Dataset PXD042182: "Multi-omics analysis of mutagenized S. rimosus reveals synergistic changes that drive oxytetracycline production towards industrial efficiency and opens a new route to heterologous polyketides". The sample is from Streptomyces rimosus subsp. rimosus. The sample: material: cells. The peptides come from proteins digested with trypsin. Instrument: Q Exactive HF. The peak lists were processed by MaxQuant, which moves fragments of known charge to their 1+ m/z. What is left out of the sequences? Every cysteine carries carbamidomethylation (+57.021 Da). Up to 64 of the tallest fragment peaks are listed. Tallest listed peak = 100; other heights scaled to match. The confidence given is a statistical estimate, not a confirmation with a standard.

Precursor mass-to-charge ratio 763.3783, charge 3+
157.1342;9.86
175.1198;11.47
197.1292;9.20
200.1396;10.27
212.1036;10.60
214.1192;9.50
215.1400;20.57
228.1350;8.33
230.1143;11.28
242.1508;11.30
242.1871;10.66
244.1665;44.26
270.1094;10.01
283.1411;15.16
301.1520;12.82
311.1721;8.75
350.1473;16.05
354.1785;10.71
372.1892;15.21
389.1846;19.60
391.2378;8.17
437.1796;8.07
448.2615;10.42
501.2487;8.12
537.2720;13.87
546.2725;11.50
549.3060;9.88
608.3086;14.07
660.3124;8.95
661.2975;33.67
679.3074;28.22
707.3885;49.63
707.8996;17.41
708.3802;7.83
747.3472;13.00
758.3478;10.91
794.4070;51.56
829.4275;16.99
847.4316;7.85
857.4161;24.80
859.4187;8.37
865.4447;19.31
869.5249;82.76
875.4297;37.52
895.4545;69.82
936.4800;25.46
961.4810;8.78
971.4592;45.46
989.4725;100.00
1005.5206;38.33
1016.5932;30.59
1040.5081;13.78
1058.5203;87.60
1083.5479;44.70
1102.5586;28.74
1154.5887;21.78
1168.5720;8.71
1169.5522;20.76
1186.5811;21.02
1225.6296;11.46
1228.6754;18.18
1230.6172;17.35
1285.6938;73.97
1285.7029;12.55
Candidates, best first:
  ELSPHDPVNIQYTSGTTGFPK: high
Mods: none; Elemental formula: C102H154N26O34; Mass error: +0.4 ppm; Explained intensity: 55%; Bonds covered: 11 of 20; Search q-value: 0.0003; Source protein: Long-chain-fatty-acid--CoA ligase (fadD, A0ABY3YXM3); Protein positions: 198-218; Organism: Streptomyces rimosus; Observed mass: 2287.113 Da
Fragment matches: internal-PV (197.1292); internal-NI-CO (200.1396); internal-VN (214.1192); a2 (215.1400); internal-NI (228.1350); internal-IQ (242.1508); y2 (244.1665); internal-PVN (311.1721); internal-PHD (350.1473); y3 (391.2378); internal-SPHD (437.1796); y4 (448.2615); b5-H2O (546.2725); y5 (549.3060); internal-PHDPVN (660.3124); b6-H2O (661.2975); b6 (679.3074); b7-H2O (758.3478); y8 (794.4070); a8 (847.4316); b8-H2O (857.4161); b8 (875.4297); y9 (895.4545); a9 (961.4810); b9-H2O (971.4592); b9 (989.4725); y10-H2O (1040.5081); y10 (1058.5203); b10 (1102.5586); y11-H2O (1168.5720); y11-NH3 (1169.5522); y11 (1186.5811); b11 (1230.6172)